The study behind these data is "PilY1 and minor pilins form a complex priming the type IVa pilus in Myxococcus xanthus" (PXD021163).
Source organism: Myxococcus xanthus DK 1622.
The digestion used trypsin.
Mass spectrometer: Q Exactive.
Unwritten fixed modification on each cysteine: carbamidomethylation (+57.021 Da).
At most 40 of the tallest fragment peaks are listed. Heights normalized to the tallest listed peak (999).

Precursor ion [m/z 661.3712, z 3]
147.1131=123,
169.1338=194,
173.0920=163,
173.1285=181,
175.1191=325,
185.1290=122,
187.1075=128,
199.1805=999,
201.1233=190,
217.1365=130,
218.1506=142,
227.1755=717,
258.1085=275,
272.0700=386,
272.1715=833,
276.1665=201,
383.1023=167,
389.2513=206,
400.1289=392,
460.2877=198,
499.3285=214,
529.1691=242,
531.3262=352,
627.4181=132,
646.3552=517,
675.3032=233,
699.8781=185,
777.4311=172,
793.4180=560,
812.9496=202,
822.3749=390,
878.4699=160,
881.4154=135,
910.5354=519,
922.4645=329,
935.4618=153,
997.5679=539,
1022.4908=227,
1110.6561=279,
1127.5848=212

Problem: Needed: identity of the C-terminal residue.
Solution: K, lysine.

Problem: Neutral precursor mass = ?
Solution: 1981.092 Da, from (m/z − 1.00728) × 3.

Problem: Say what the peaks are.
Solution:
ion	m/z
y1 +K	147.1131
y2 +A	218.1506
y5 +PAI	499.3285
y6 +K	627.4181
y9 +PAD	910.5354
y10 +S	997.5679
y11 +L	1110.6561
y16^2	777.4311
y17^2 +A	812.9496
y18^2 +M	878.4699
b2 +LL	227.1755
y2-NH3	201.1233
a2	199.1805

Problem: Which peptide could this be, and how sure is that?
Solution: LLMAGATDVLSPADKPAIAK (99%)

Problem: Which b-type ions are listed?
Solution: b2.

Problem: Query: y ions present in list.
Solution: y1, y2, y5, y6, y9, y10, y11, y16, y17 and y18.